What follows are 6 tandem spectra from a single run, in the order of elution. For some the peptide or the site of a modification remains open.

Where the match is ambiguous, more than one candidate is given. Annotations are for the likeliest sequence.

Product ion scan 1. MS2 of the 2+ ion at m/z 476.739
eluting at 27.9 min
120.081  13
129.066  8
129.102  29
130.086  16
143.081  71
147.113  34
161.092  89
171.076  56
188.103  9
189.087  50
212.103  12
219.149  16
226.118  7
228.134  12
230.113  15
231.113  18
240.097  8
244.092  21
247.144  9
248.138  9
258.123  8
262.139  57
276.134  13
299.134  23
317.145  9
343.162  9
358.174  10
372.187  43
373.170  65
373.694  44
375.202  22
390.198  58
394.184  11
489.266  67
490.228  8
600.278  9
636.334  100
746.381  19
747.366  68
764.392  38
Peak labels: imm F at 120.081 | y1-H2O at 129.102 | y1-NH3 at 130.086 | y1 at 147.113 | a2 at 161.092 | b2-H2O at 171.076 | b2 at 189.087 | TQ-H2O internal at 212.103 | FV-CO internal at 219.149 | VQ internal at 228.134 | TQ internal at 230.113 | QD internal at 244.092 | FV internal at 247.144 | QF-CO internal at 248.138 | y2 at 262.139 | QF internal at 276.134 | b3-H2O at 299.134 | b3 at 317.145 | VQD internal at 343.162 | y3-H2O at 372.187 | y3-NH3 at 373.170 | y6-H2O++ at 373.694 | QFV internal at 375.202 | y3 at 390.198 | y4 at 489.266 | FVQD internal at 490.228 | y5 at 636.334 | y6-H2O at 746.381 | y6-NH3 at 747.366 | y6 at 764.392
Peptide call: STQFVQDK - 99%
Peptide ends: one end was not made by the enzyme

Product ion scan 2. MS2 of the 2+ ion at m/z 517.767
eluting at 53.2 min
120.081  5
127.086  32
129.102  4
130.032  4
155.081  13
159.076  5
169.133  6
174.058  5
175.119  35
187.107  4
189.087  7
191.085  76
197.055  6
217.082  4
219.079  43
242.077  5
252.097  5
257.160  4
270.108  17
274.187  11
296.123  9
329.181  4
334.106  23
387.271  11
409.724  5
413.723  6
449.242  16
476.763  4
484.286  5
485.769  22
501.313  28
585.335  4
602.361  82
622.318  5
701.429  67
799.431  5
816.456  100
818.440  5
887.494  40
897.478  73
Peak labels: b2-CH4SO at 155.081 | y1 at 175.119 | a2 at 191.085 | b2 at 219.079 | y2-NH3 at 257.160 | b3-CH4SO at 270.108 | y2 at 274.187 | TNL internal at 329.181 | b3 at 334.106 | y3 at 387.271 | y4-NH3 at 484.286 | prec-CH4SO++ at 485.769 | y4 at 501.313 | y5-NH3 at 585.335 | y5 at 602.361 | y6 at 701.429 | y7-NH3 at 799.431 | y7 at 816.456 | y8 at 887.494
Peptide call: M[+15.9949]ADVTNLVR - 99%
Peptide ends: one end was not made by the enzyme

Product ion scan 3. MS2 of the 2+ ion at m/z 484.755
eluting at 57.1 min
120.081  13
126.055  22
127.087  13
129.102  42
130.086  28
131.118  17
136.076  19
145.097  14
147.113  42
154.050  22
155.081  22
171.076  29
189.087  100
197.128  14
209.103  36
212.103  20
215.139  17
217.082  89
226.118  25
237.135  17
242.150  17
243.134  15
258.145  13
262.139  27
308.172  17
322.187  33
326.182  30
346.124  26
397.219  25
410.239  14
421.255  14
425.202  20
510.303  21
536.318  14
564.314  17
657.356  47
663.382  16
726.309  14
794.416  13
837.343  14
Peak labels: a2 at 189.087 | b2 at 217.082 | y3-H2O at 308.172 | IAH internal at 322.187 | y3 at 326.182 | b3 at 346.124 | y4 at 397.219 | IAHV internal at 421.255 | y5 at 510.303
Peptide call: SEELIAHVA - 99%
Peptide ends: one end was not made by the enzyme

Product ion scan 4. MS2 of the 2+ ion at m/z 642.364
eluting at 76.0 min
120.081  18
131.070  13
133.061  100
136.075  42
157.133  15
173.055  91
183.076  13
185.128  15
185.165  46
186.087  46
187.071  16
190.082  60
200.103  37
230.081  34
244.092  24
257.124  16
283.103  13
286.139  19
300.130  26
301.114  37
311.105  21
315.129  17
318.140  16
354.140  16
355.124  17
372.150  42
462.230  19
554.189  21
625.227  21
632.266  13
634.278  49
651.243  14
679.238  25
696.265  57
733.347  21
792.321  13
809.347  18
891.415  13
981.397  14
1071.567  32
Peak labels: a2 at 185.165 | y10 at 1071.567
Peptide call: LVGDDLLVTNPK - 45%; alternatively IVGDDLLVTNPK - 15%

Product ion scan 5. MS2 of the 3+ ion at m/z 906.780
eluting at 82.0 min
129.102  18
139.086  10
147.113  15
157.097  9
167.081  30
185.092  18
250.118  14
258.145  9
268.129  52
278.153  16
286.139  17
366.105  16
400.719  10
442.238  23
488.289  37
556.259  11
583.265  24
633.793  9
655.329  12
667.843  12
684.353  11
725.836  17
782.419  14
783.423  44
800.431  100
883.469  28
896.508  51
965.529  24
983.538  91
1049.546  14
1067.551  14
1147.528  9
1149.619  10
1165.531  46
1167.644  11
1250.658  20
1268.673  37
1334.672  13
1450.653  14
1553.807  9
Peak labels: y1-H2O at 129.102 | y1 at 147.113 | SP-CO internal at 157.097 | SP-H2O internal at 167.081 | SP internal at 185.092 | PST-H2O internal at 268.129 | y2 at 278.153 | PST internal at 286.139 | PST[+79.9663] internal at 366.105 | y8++ at 400.719 | y9-H3PO4++ at 442.238 | y4 at 488.289 | PVEET internal at 556.259 | y11++ at 583.265 | y12++ at 633.793 | PVEETV internal at 655.329 | b6 at 684.353 | y14++ at 725.836 | y8-H2O at 782.419 | b7 at 783.423 | y8 at 800.431 | y9-H3PO4 at 883.469 | b8 at 896.508 | b9-H2O at 965.529 | b9 at 983.538 | y11-H3PO4 at 1067.551 | y11-H2O at 1147.528 | b11-H2O at 1149.619 | y11 at 1165.531 | b12-H2O at 1250.658 | b12 at 1268.673 | y14 at 1450.653 | b15 at 1553.807
Peptide call: KPVEETVLSPSTPSTPST[+79.9663]PGGTPLMK - 98%

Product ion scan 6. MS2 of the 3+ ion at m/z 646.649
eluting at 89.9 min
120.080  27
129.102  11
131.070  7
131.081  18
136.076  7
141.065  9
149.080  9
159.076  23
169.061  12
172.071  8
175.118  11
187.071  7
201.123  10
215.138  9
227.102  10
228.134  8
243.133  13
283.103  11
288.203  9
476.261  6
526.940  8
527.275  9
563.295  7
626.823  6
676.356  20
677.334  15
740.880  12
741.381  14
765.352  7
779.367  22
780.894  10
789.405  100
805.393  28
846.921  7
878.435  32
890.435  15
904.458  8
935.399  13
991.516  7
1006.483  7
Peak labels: no assignments
Peptide call: not identified

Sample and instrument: The sample was obtained from Marchantia polymorpha. Proteins were proteolysed with trypsin. Mass spectrometer: Orbitrap Exploris 480. Fragmentation method: HCD.